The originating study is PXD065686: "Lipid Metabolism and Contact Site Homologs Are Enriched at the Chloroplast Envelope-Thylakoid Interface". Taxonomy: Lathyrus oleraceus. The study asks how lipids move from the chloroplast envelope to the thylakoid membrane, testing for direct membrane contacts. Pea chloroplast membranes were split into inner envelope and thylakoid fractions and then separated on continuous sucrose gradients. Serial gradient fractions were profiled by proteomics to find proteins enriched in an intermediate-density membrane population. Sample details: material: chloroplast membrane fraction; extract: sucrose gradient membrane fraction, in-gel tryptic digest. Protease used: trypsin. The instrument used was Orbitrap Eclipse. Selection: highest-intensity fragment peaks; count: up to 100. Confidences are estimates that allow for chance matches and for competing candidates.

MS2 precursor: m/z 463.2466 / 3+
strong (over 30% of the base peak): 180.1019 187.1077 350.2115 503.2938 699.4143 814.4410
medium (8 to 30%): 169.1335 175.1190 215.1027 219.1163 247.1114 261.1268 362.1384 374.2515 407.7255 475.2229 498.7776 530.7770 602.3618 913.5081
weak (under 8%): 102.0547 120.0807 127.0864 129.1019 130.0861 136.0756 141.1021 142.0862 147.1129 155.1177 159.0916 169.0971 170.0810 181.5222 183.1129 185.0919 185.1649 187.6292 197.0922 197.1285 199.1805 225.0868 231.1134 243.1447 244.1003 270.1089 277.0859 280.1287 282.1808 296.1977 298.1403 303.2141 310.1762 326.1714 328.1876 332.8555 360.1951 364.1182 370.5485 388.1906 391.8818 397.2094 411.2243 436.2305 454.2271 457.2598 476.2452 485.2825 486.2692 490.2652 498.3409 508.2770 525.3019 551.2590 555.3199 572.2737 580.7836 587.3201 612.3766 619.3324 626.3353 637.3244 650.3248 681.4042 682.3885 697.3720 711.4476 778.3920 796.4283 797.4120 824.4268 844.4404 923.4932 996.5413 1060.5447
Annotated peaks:
ion	m/z
imm E	102.0547
internal PV-CO	169.1335
y1	175.1190
a2	187.1077
y3^2	187.6292
b2-H2O	197.0922
internal PV	197.1285
b2	215.1027
internal M[Oxidation]V-CO	219.1163
y4-H2O^2	243.1447
internal M[Oxidation]V	247.1114
internal IM[Oxidation]	261.1268
y2	303.2141
b3-H2O	310.1762
internal PVE	326.1714
b3	328.1876
y6^2	350.2115
internal VIM[Oxidation]	360.1951
internal M[Oxidation]VD	362.1384
y3	374.2515
y10^3	391.8818
internal PVEA	397.2094
y7^2	407.7255
b4-CH4SO	411.2243
y8^2	457.2598
b4	475.2229
y4-H2O	485.2825
y4-NH3	486.2692
y9-CH4SO^2	498.7776
y4	503.2938
internal PVEAK	525.3019
y9^2	530.7770
y10-CH4SO^2	555.3199
y10^2	587.3201
y5	602.3618
y6-H2O	681.4042
y6-NH3	682.3885
y6	699.4143
y7-H2O	796.4283
y7-NH3	797.4120
y7	814.4410
y8	913.5081
y9-CH4SO	996.5413
y9	1060.5447
Potential peptides:
* DVIM[Oxidation]VDPVEAKR	99%
Modifications: oxidation on M4; Molecular formula: C59H102N16O20S; Calculated mass: 1386.7177 Da; Share of listed intensity explained: 77%; Source protein: Uncharacterized protein (KIW84_040359, A0A9D4X7B5); Protein positions: 66-77; Measured neutral mass: 1386.718 Da; Stretches of unproven order: D1-V2